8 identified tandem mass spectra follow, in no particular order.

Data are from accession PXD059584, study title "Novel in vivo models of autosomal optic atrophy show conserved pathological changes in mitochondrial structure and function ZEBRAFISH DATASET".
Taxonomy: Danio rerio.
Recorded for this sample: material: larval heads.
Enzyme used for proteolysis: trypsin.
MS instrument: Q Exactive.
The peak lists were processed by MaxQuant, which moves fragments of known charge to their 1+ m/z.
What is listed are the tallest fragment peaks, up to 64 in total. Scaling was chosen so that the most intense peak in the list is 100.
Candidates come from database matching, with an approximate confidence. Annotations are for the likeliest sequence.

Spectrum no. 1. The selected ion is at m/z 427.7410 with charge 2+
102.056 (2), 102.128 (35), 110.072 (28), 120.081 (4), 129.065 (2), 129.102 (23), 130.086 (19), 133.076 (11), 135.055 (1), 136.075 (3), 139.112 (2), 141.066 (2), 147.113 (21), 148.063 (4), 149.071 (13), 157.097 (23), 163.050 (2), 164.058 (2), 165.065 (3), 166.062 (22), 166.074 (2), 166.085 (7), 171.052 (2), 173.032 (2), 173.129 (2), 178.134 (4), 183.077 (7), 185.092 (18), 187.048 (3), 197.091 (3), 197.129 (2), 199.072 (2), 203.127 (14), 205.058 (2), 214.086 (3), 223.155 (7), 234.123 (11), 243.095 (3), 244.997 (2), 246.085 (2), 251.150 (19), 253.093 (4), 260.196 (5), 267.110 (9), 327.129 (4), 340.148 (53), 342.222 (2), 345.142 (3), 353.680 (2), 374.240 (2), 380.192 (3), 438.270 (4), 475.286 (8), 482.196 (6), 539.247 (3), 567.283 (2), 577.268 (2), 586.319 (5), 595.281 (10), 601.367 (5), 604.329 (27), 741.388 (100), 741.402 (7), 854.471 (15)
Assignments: 147.11 = y1 +K | 260.20 = y2 +L | 374.24 = y3 +N | 475.29 = y4 +T | 604.33 = y5 +E | 741.39 = y6 +H | 251.15 = b2 +IH | 380.19 = b3 +E | 595.28 = b5 +TN | 129.10 = y1-H2O | 130.09 = y1-NH3 | 586.32 = y5-H2O | 577.27 = b5-H2O | 223.16 = a2 | 567.28 = a5 | 854.47 = precursor | 267.11 = int(HE) | 327.13 = int(ETN-H2O) | 345.14 = int(ETN) | 482.20 = int(HETN) | 102.06 = immonium E | 110.07 = immonium H
Possible peptides:
#1 IHETNLK - 0.95
Mods: none | Theoretical neutral mass: 853.4658 Da | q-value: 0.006 | Residues the ladder does not order: none

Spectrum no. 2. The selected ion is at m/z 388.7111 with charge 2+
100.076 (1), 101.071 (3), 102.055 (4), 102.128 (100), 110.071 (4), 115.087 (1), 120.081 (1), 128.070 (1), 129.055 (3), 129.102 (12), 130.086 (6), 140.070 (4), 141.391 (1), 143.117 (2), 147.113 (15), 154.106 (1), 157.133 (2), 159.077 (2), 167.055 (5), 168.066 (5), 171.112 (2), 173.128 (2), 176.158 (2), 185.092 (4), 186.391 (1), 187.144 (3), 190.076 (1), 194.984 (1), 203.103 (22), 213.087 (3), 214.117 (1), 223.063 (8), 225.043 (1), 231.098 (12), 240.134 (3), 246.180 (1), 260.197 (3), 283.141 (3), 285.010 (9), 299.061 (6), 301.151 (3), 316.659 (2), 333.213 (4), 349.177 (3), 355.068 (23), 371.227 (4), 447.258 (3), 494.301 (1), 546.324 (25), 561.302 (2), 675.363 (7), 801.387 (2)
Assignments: 147.11 = y1 +K | 246.18 = y2 +V | 333.21 = y3 +S | 447.26 = y4 +N | 546.32 = y5 +V | 675.36 = y6 +E | 231.10 = b2 +TE | 129.10 = y1-H2O | 130.09 = y1-NH3 | 213.09 = b2-H2O | 203.10 = a2 | 283.14 = int(VNS-H2O) | 301.15 = int(VNS) | 102.06 = immonium E
Possible peptides:
#1 TEVNSVK - 0.95
Mods: none | Theoretical neutral mass: 775.4076 Da | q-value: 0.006 | Residues the ladder does not order: none

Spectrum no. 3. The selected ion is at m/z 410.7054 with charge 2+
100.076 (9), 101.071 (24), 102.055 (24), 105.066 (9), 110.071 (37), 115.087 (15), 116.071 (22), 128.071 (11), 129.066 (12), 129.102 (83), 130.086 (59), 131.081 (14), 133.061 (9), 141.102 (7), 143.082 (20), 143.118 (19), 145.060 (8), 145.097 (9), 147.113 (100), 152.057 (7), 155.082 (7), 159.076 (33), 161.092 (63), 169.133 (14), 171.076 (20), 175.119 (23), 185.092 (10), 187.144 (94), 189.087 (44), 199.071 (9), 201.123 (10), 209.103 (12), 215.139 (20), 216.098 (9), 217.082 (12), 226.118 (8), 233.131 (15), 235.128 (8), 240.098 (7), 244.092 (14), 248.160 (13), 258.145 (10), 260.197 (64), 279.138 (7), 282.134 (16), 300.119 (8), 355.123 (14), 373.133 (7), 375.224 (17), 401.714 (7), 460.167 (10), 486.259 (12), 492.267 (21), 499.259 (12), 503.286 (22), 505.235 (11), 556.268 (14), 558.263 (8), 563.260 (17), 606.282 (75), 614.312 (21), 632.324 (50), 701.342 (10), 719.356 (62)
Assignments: 147.11 = y1 +K | 260.20 = y2 +L | 375.22 = y3 +D | 503.29 = y4 +Q | 632.32 = y5 +E | 719.36 = y6 +S | 189.09 = b2 +TS | 129.10 = y1-H2O | 130.09 = y1-NH3 | 486.26 = y4-NH3 | 614.31 = y5-H2O | 701.34 = y6-H2O | 171.08 = b2-H2O | 300.12 = b3-H2O | 161.09 = a2 | 355.12 = int(EQD-H2O) | 373.13 = int(EQD) | 460.17 = int(SEQD) | 101.07 = immonium Q | 102.06 = immonium E
Possible peptides:
#1 TSEQDLK - 0.98
Mods: none | Theoretical neutral mass: 819.3974 Da | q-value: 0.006 | Residues the ladder does not order: none

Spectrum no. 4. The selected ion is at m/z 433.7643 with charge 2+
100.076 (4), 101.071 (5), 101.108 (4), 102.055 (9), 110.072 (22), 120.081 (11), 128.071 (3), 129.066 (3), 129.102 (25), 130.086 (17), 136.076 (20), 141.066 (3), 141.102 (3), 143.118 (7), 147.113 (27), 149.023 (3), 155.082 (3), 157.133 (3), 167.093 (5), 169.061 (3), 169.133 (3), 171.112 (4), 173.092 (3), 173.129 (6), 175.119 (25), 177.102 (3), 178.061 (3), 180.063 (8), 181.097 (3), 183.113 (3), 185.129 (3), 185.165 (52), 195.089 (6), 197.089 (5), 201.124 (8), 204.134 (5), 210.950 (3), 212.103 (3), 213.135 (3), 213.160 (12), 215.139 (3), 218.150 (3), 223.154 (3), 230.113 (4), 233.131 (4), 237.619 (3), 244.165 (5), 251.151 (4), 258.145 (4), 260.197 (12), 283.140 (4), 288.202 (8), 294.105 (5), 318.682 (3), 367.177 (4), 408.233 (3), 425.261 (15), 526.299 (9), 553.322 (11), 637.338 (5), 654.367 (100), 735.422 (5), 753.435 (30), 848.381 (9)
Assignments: 175.12 = y1 +R | 288.20 = y2 +I | 425.26 = y3 +H | 553.32 = y4 +Q | 654.37 = y5 +T | 753.44 = y6 +V | 213.16 = b2 +IV | 408.23 = y3-NH3 | 637.34 = y5-NH3 | 318.68 = y5-H2O 2+ | 735.42 = y6-H2O | 185.17 = a2 | 173.13 = int(VT-CO) | 183.11 = int(VT-H2O) | 201.12 = int(VT) | 212.10 = int(TQ-H2O) | 223.15 = int(HI-CO) | 230.11 = int(TQ) | 251.15 = int(HI) | 101.07 = immonium Q | 110.07 = immonium H
Possible peptides:
#1 IVTQHIR - 0.95
Mods: none | Theoretical neutral mass: 865.5134 Da | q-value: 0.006 | Residues the ladder does not order: none

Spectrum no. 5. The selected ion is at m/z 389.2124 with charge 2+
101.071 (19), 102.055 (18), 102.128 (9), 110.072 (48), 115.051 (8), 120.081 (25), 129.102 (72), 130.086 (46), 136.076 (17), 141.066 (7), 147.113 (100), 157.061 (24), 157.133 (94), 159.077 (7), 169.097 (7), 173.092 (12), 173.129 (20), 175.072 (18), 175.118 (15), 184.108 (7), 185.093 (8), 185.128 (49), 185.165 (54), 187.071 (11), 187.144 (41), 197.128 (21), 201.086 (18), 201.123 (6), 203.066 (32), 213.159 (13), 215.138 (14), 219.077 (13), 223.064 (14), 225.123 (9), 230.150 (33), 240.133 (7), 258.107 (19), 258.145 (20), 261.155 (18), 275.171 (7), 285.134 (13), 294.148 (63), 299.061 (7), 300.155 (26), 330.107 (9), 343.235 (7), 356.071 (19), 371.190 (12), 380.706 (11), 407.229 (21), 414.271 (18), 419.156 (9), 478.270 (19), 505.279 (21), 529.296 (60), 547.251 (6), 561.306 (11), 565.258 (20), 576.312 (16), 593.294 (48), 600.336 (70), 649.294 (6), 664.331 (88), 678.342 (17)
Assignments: 147.11 = y1 +K | 294.15 = y2 +M[Oxidation] | 407.23 = y3 +I | 478.27 = y4 +A | 593.29 = y5 +D | 664.33 = y6 +A | 185.13 = b2 +IA | 300.16 = b3 +D | 371.19 = b4 +A | 129.10 = y1-H2O | 130.09 = y1-NH3 | 230.15 = y2-CH4SO | 343.24 = y3-CH4SO | 414.27 = y4-CH4SO | 529.30 = y5-CH4SO | 600.34 = y6-CH4SO | 157.13 = a2 | 258.11 = int(ADA)
Possible peptides:
#1 IADAIM[Oxidation]K - 0.90
Mods: oxidation on M6 | Theoretical neutral mass: 776.4102 Da | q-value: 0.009 | Residues the ladder does not order: none

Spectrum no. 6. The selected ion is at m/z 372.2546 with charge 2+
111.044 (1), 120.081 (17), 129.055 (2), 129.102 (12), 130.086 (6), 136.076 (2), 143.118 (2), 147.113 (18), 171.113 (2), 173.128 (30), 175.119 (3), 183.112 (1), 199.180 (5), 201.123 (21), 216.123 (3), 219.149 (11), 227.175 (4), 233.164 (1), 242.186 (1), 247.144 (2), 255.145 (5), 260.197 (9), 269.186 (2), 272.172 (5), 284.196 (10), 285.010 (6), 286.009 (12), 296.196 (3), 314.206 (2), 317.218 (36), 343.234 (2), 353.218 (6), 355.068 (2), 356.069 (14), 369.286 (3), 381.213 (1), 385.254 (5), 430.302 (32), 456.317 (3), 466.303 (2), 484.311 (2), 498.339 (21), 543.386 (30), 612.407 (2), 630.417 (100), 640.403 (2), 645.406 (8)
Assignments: 147.11 = y1 +K | 260.20 = y2 +L | 317.22 = y3 +G | 430.30 = y4 +I | 543.39 = y5 +I | 630.42 = y6 +S | 201.12 = b2 +IS | 314.21 = b3 +I | 484.31 = b5 +IG | 129.10 = y1-H2O | 130.09 = y1-NH3 | 242.19 = y2-H2O | 612.41 = y6-H2O | 183.11 = b2-H2O | 296.20 = b3-H2O | 466.30 = b5-H2O | 173.13 = a2 | 456.32 = a5 | 143.12 = int(IG-CO) | 171.11 = int(IG) | 199.18 = int(II-CO) | 227.18 = int(II) | 284.20 = int(IIG)
Possible peptides:
#1 ISIIGLK - 0.85
#2 ISILGIK - 0.05
Mods: none | Theoretical neutral mass: 742.4953 Da | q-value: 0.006 | Residues the ladder does not order: none

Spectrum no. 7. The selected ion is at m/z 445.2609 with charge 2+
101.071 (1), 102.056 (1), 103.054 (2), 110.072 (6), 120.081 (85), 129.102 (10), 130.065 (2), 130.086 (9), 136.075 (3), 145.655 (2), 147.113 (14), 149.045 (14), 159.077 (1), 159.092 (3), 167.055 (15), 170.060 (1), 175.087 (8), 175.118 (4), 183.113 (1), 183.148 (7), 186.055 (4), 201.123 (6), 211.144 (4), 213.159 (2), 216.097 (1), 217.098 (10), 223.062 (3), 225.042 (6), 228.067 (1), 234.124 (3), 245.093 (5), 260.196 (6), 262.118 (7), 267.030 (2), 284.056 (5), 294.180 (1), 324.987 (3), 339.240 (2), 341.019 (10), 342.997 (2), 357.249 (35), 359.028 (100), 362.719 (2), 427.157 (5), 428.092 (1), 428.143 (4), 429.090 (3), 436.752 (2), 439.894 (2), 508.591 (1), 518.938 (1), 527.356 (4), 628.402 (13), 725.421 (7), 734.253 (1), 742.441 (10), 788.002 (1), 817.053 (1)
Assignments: 147.11 = y1 +K | 260.20 = y2 +L | 357.25 = y3 +P | 527.36 = y5 +GL | 628.40 = y6 +T | 742.44 = y7 +N | 262.12 = b2 +FN | 129.10 = y1-H2O | 130.09 = y1-NH3 | 339.24 = y3-H2O | 725.42 = y7-NH3 | 362.72 = y7-H2O 2+ | 245.09 = b2-NH3 | 234.12 = a2 | 436.75 = precursor-NH3 2+ | 159.08 = int(TG) | 183.15 = int(LP-CO) | 211.14 = int(LP) | 216.10 = int(NT) | 120.08 = immonium F
Possible peptides:
#1 FNTGLPLK - 0.95
Mods: none | Theoretical neutral mass: 888.5069 Da | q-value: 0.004 | Residues the ladder does not order: G4-L5

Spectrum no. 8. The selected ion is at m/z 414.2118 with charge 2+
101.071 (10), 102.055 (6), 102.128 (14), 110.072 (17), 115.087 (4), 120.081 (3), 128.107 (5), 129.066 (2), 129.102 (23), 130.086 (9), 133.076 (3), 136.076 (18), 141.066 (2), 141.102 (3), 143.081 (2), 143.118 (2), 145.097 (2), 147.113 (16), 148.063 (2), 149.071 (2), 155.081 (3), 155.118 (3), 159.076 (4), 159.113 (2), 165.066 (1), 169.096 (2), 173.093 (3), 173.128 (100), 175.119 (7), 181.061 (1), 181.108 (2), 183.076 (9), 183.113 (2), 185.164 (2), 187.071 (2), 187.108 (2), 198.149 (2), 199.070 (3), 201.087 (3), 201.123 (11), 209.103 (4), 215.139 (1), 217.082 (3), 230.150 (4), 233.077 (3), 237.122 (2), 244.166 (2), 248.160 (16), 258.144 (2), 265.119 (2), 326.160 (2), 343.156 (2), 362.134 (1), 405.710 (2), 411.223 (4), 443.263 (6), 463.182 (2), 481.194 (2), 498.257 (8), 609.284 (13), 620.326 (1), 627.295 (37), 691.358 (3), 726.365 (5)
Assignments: 147.11 = y1 +K | 248.16 = y2 +T | 411.22 = y3 +Y | 498.26 = y4 +S | 627.30 = y5 +E | 726.37 = y6 +V | 201.12 = b2 +TV | 129.10 = y1-H2O | 130.09 = y1-NH3 | 230.15 = y2-H2O | 609.28 = y5-H2O | 183.11 = b2-H2O | 173.13 = a2 | 199.07 = int(ES-H2O) | 217.08 = int(ES) | 237.12 = int(YT-CO) | 265.12 = int(YT) | 481.19 = int(ESYT) | 102.06 = immonium E | 136.08 = immonium Y
Possible peptides:
#1 TVESYTK - 0.98
Mods: none | Theoretical neutral mass: 826.4072 Da | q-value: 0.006 | Residues the ladder does not order: none